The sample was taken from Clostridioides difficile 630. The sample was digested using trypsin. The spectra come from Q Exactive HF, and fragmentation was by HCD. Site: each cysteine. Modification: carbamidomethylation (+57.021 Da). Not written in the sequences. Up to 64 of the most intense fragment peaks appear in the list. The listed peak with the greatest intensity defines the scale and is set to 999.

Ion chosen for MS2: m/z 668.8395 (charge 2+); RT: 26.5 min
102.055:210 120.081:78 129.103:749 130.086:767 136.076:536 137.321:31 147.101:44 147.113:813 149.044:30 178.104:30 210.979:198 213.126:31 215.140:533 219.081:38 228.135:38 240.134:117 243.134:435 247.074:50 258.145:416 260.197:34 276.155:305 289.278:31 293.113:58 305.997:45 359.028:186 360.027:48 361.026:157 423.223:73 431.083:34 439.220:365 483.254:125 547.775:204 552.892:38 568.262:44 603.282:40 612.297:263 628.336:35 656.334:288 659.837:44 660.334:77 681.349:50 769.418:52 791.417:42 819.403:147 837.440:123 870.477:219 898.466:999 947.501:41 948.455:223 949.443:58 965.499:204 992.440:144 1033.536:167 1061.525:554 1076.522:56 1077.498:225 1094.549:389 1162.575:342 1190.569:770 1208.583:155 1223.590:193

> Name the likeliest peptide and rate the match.
LEEQRLEYEK
Assignment confidence: 0.99

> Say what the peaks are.
147.113 (y1), 276.155 (y2), 439.220 (y3), 568.262 (y4), 681.349 (y5), 837.440 (y6), 965.499 (y7), 483.254 (y7++), 1094.549 (y8), 547.775 (y8++), 1223.590 (y9), 612.297 (y9++), 243.134 (b2), 656.334 (b5), 769.418 (b6), 898.466 (b7), 1061.525 (b8), 1190.569 (b9), 129.103 (y1-H2O), 130.086 (y1-NH3), 258.145 (y2-H2O), 947.501 (y7-H2O), 1076.522 (y8-H2O), 215.140 (a2), 628.336 (a5), 1033.536 (a8), 1162.575 (a9), 659.837 (p-H2O++), 660.334 (p-NH3++), 293.113 (int. EY), 102.055 (imm E), 136.076 (imm Y)

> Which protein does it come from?
Nuclease SbcCD subunit C (sbcC, Q18AP3), residues 858 to 867.